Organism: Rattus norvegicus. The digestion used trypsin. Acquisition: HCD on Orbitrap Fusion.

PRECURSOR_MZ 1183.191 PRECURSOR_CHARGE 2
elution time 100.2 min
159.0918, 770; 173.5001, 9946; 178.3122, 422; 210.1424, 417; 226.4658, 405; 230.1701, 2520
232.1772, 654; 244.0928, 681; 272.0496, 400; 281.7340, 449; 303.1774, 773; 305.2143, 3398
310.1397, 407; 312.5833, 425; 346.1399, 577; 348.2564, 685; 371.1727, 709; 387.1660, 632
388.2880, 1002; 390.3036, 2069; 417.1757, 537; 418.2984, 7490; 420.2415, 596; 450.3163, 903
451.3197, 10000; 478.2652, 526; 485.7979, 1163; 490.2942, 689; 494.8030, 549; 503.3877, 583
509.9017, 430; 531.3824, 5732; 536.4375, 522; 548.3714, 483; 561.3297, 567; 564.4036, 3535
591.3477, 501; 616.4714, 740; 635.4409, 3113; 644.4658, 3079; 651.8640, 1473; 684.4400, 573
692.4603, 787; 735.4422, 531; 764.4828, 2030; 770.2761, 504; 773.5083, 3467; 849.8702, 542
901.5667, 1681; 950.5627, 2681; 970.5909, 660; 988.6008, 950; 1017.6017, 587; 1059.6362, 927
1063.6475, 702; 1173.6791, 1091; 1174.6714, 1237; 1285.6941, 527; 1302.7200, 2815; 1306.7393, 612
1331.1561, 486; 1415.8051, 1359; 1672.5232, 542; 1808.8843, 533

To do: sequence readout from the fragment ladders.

The precursor at m/z 1183.191 with charge 2+ has a neutral mass of 2364.367 Da.

y ladder (C-terminus first), start = water + proton (19.018):
y1 451.3197: +432.3019 = K(+304.21)
y2 564.4036: +113.0839 = L/I
y3 635.4409: +71.0373 = A
y4 764.4828: +129.0419 = E
y5 950.5627: +186.0799 = W
y6 1063.6475: +113.0848 = L/I
y8 1306.7393: +243.0918 = a mass that would fit D + Q, or E + N, or G + W
Gap from the last y ion to MH+: 1058.64 = an unresolved gap

Reading from the N-terminal end, the b series starts at a proton (1.007):
b1 418.2984: +417.2911 = L/I with the terminal +304.21
b2 531.3824: +113.0840 = L/I
b3 644.4658: +113.0834 = L/I
b4 773.5083: +129.0425 = E
b5 901.5667: +128.0584 = Q
b6 988.6008: +87.0341 = S
b7 1059.6362: +71.0354 = A
b8 1173.6791: +114.0429 = N
b9 1302.7200: +129.0409 = E
b10 1415.8051: +113.0851 = L/I

The matched sequence, [+304.2071]-LLLEQSANEIWEAIK[+304.2071], has a theoretical mass of 2364.355 Da. The masses do not tell L from I, so that choice is not read from the ladders.

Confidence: very likely, 90%
Labelled peaks: 451.32: y1, 564.40: y2, 635.44: y3, 764.48: y4, 950.56: y5, 1063.65: y6, 1306.74: y8, 418.30: b1, 531.38: b2, 644.47: b3, 773.51: b4, 901.57: b5, 988.60: b6, 1059.64: b7, 1173.68: b8, 1302.72: b9, 1415.81: b10, 970.59: b6-H2O, 1285.69: b9-NH3, 390.30: a1, 503.39: a2, 616.47: a3, 1174.67: parent-NH3 2+, 244.09: int. NE, 387.17: int. WEA, 159.09: immonium W, 305.21: intact tag